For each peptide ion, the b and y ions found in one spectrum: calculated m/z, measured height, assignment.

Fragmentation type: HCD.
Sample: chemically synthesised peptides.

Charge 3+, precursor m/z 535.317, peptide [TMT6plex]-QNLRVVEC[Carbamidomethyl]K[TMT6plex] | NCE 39
268.66	64	y2(2+)
358.23	298	b1
371.23	574	b4(2+)
376.28	468	y1
420.77	85	b5(2+)
470.30	106	b6(2+)
472.27	638	b2
510.30	64	y6(2+)
534.82	574	b7(2+)
536.31	999	y2
566.84	106	y7(2+)
585.36	276	b3
614.84	85	b8(2+)
665.35	808	y3
741.46	21	b4
764.42	510	y4
863.49	255	y5
939.59	21	b6
1068.64	42	b7

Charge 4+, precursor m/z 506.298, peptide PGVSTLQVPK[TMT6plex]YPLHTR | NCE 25
155.08	30	b2
175.12	20	y1
254.15	20	b3
312.18	40	y5(2+)
341.18	10	b4
413.23	30	y3
414.25	140	y8(3+)
442.23	50	b5
447.27	20	y9(3+)
526.31	20	y4
555.31	80	b6
561.34	10	y12(3+)
572.35	60	y7(2+)
590.35	30	y13(3+)
618.88	20	b10(2+)
620.87	999	y8(2+)
623.36	150	y5
642.38	30	y15(3+)
670.41	120	y9(2+)
683.37	180	b7
700.41	10	b11(2+)
734.44	80	y10(2+)
782.44	40	b8
786.43	20	y6

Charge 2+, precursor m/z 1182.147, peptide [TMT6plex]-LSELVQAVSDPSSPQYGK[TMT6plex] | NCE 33
343.25	135	b1
376.28	102	y1
430.29	85	b2
433.30	220	y2
559.33	271	b3
596.36	152	y3
672.41	390	b4
724.42	17	y4
771.48	440	b5
821.47	491	y5
899.54	372	b6
908.50	102	y6
970.58	390	b7
995.54	51	y7
1069.65	322	b8
1092.59	999	y8
1156.68	85	b9
1207.62	85	y9
1271.70	525	b10
1294.65	237	y10
1393.72	102	y11
1464.75	85	y12
1592.81	34	y13
1691.88	34	y14

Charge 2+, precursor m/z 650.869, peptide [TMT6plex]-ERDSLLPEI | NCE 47
132.10	145	y1
261.14	79	y2
358.20	302	y3
359.19	999	b4(2+)
415.73	368	b5(2+)
472.27	145	b6(2+)
515.31	145	b2
630.34	263	b3
717.37	447	b4
786.42	158	y7
830.46	539	b5
943.54	131	b6